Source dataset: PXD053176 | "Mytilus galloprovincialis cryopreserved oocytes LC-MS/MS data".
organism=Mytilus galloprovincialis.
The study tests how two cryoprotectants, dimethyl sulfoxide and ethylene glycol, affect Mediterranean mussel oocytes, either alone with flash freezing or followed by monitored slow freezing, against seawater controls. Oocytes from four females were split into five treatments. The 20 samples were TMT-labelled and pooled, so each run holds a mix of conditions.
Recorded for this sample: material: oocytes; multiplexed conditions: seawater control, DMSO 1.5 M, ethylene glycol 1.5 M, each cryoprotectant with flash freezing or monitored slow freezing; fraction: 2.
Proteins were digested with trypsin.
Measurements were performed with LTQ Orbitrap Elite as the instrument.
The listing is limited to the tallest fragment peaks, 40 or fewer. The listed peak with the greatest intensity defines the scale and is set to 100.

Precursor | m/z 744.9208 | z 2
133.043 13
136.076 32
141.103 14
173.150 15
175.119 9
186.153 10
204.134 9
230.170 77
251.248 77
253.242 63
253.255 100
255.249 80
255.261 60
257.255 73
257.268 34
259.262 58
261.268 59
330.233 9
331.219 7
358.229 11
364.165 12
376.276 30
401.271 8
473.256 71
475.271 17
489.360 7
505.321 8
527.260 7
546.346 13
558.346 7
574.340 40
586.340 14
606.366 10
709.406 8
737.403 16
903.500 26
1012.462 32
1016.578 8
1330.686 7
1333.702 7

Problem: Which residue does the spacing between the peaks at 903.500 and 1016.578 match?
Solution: The observed gap, 113.078, agrees with the residue mass of leucine or isoleucine (L/I), 113.084.

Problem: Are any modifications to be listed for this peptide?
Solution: Yes. What should be reported: a TMT 6/10/11-plex tag on the N-terminus and a TMT 6/10/11-plex tag on K9.

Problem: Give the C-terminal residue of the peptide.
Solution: Residue: lysine (K).

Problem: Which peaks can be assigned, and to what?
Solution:
| m/z | ion |
|---|---|
| 230.170 | cleaved tag |
| 330.233 | a1 |
| 358.229 | b1 |
| 376.276 | y1 |
| 473.256 | b2 |
| 505.321 | y2 |
| 558.346 | a3 |
| 586.340 | b3 |
| 606.366 | y3 |
| 737.403 | b5-NH3 |
| 903.500 | y6 |
| 1016.578 | y7 |

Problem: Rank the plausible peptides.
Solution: [TMT6plex]-QDLPAETEK[TMT6plex], 0.99

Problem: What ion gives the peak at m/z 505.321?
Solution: The peak at m/z 505.321 is the ion y2, which here means the last 2 residues (EK), charge 1+.

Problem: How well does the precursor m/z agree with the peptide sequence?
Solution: Calculated m/z: 744.9191; error: +2.2 ppm.

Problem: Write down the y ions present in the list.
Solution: y1, y2, y3, y6 and y7.

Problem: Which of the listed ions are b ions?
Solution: b1, b2 and b3.